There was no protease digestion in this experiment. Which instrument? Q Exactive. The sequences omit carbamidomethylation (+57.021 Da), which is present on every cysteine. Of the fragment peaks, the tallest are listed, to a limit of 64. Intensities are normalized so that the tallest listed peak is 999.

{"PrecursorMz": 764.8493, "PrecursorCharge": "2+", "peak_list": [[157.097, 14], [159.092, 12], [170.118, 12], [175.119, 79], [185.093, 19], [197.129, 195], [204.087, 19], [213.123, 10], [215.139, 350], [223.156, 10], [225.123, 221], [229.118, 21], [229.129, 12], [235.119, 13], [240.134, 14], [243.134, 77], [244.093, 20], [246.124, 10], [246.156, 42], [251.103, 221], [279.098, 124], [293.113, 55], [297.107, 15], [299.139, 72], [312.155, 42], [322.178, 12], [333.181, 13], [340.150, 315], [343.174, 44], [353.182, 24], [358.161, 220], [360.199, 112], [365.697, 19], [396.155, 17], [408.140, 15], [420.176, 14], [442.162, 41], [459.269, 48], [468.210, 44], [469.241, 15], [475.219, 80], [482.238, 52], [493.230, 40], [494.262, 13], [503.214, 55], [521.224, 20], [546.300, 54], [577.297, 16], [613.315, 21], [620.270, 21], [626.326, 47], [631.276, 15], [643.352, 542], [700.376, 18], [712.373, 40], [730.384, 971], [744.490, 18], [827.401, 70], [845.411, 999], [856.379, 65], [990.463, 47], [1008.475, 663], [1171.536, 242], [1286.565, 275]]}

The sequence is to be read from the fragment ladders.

Taking the precursor at m/z 764.8493 with its charge of 2+, we get a neutral mass of 1527.684 Da.

Start at 19.018 (water plus a proton) and follow the y series from the C-terminus:
y1 175.119: +156.101 = R
y2 246.156: +71.037 = A
y3 360.199: +114.043 = N
y4 459.269: +99.070 = V
y5 546.300: +87.031 = S
y6 643.352: +97.052 = P
y7 730.384: +87.032 = S
y8 845.411: +115.027 = D
y9 1008.475: +163.064 = Y
y10 1171.536: +163.061 = Y
y11 1286.565: +115.029 = D
MH+ - last y ion: 242.13 = a gap that may be E + L/I, or K + N (this step gives no order)

b-ion series, N-terminus onward, starting at 1.007 (a proton):
b2 243.134: +242.127 = a gap that may be E + L/I, or K + N (this step gives no order)
b3 358.161: +115.027 = D
b4 521.224: +163.063 = Y

These steps get as far as [gap 242.127]DYYDSPSVNAR, leaving the gaps open.

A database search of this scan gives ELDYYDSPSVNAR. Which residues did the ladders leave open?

EL weighs 242.127, for the gap of 242.127.
The peptide's calculated mass is 1527.684 Da.

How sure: very strong
Ions assigned: {"y1": 175.12, "y2": 246.16, "y3": 360.20, "y4": 459.27, "y5": 546.30, "y6": 643.35, "y6++": 322.18, "y7": 730.38, "y7++": 365.70, "y8": 845.41, "y9": 1008.48, "y10": 1171.54, "y11": 1286.57, "b2": 243.13, "b3": 358.16, "b4": 521.22, "y2-NH3": 229.13, "y3-NH3": 343.17, "y6-NH3": 626.33, "y7-H2O": 712.37, "y8-H2O": 827.40, "y9-H2O": 990.46, "b2-H2O": 225.12, "b3-H2O": 340.15, "b4-H2O": 503.21, "a2": 215.14, "a4": 493.23, "internal SP-CO": 157.10, "internal SP": 185.09, "internal LD": 229.12, "internal DY-CO": 251.10, "internal DY": 279.10, "internal DYY": 442.16, "internal PSVNA": 469.24}